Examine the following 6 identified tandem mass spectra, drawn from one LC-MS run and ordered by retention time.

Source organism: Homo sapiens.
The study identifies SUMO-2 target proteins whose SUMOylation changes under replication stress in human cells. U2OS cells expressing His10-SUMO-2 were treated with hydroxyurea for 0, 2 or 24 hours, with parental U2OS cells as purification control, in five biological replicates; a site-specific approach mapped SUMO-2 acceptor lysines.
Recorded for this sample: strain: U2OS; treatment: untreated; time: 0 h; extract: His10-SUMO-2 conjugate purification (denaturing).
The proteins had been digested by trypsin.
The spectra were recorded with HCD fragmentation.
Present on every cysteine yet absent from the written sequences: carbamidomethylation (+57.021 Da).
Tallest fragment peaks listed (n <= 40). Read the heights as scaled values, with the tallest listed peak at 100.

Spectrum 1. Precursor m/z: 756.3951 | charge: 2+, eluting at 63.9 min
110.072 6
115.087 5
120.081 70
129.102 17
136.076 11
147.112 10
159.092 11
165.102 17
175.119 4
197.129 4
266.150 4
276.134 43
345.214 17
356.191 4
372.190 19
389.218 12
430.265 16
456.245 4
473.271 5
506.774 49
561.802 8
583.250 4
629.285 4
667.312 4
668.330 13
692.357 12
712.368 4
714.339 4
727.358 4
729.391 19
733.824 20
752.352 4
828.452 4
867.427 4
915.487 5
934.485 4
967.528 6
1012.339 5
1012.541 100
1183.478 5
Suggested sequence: (-17.03)-QIFQPSVQQQPTK (very high)
Matched peaks:
1012.541: y9
120.081: Imm-F
506.774: y9(2+)
276.134: internal FQ
372.190: b3
729.391: y6
345.214: y3
129.102: y1-H2O
668.330: internal PSVQQQ
389.218: internal IFQ
147.112: y1
561.802: y10-H2O(2+)
915.487: y8
473.271: y4
828.452: y7
197.129: a2
356.191: y6-H2O(2+)
667.312: b6-NH3
456.245: y4-NH3

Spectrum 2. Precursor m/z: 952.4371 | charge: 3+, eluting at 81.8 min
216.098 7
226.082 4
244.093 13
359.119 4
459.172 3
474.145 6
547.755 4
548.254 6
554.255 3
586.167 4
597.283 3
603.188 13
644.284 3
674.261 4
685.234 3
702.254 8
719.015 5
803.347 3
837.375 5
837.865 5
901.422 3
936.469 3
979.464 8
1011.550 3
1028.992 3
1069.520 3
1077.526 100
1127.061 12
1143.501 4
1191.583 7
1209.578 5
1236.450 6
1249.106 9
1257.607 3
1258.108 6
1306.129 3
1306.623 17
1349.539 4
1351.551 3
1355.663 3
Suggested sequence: NEDDEVPVGVEMAENTDNPLRCPVR (high)
Matched peaks:
1077.526: y19(2+)
1306.623: y23(2+)
603.188: b5
244.093: b2
1127.061: y20(2+)
1249.106: y22(2+)
702.254: b6
979.464: y17(2+)
216.098: a2
1191.583: y21(2+)
474.145: b4
586.167: b5-NH3
359.119: b3
674.261: a6
226.082: b2-H2O
1011.550: y8
901.422: y15(2+)
685.234: b6-NH3
459.172: internal DDEV
1028.992: y18(2+)

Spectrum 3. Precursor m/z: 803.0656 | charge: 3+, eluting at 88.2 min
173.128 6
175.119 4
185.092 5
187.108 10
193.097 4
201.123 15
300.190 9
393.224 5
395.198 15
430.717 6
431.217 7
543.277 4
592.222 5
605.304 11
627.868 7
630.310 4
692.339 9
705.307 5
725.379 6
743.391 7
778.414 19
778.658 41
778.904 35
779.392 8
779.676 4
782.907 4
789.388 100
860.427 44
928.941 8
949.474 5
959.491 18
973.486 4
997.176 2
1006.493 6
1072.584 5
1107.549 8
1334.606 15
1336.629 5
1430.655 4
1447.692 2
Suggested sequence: SLVQDSLSTNSSDLVAPSPDAFR picked at isotope +1 (high)
Matched peaks:
789.388: y7
860.427: y8
959.491: y9
1334.606: b13
201.123: b2
395.198: y7(2+)
605.304: y5
692.339: y6
300.190: b3
743.391: b7
431.217: y8(2+) isotope
430.717: y8(2+)
173.128: a2
725.379: b7-H2O
393.224: y3
185.092: internal PS
1072.584: y10
630.310: b6
175.119: y1
543.277: b5
1430.655: b14-NH3
1447.692: b14

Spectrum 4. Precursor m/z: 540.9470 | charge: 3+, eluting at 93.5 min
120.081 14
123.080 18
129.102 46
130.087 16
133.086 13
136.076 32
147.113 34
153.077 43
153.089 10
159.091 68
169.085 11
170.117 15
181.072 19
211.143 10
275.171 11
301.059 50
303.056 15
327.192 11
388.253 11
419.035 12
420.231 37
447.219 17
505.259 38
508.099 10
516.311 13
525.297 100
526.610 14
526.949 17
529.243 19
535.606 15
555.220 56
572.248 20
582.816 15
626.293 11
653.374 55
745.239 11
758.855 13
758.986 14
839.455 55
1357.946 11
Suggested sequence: (+43.01)-HYLDPLWHQLGAK (very high)
Matched peaks:
525.297: y9(2+)
159.091: Imm-W
653.374: y6
839.455: y7
129.102: y1-H2O
153.077: a1
420.231: y7(2+)
147.113: y1
136.076: Imm-Y
572.248: b4
181.072: b1
130.087: y1-NH3
582.816: y10(2+)
516.311: y5
275.171: y3
388.253: y4
327.192: y6(2+)
211.143: internal PL

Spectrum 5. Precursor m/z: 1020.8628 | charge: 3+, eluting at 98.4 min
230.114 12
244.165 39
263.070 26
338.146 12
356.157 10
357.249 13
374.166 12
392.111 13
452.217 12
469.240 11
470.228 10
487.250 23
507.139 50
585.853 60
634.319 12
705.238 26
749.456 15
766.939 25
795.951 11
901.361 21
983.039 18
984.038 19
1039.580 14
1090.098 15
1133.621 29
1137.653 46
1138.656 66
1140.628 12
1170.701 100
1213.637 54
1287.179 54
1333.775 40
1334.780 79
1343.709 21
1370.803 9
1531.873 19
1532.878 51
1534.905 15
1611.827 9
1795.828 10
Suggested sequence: GSTQLFCSTLCLTGYTVPPARPPPPLTK picked at isotope +1 (high)
Matched peaks:
1170.701: y11
585.853: y11(2+)
1287.179: y23(2+)
1213.637: y22(2+)
1133.621: y21(2+)
487.250: b5
1343.709: y24(2+)
983.039: y18(2+)
749.456: y7
1090.098: y20(2+)
1039.580: y19(2+)
374.166: b4
634.319: b6
230.114: internal TQ
469.240: b5-H2O
795.951: y15(2+)
356.157: b4-H2O
470.228: b5-NH3
1370.803: y13

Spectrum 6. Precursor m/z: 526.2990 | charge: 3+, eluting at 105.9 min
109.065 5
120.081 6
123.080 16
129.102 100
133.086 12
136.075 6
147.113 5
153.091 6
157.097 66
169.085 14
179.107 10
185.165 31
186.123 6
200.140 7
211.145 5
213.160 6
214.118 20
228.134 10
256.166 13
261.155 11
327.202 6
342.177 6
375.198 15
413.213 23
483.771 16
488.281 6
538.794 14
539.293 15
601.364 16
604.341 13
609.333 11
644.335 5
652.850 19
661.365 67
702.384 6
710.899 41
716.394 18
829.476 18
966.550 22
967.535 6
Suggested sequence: (+43.01)-LVNLQHLDLLNNK (very high)
Matched peaks:
129.102: a1
661.365: y11(2+)
157.097: b1
710.899: y12(2+)
214.118: internal VN
652.850: y11-NH3(2+)
829.476: y7
716.394: y6
483.771: y8(2+)
601.364: y5
539.293: y9-NH3(2+)
375.198: y3
538.794: y9-H2O(2+)
256.166: b2
604.341: y10(2+)
261.155: y2
228.134: internal NL
200.140: internal NL-CO
327.202: internal VNL
702.384: y12-NH3(2+)
186.123: internal VN-CO
342.177: internal LNN
488.281: y4
147.113: y1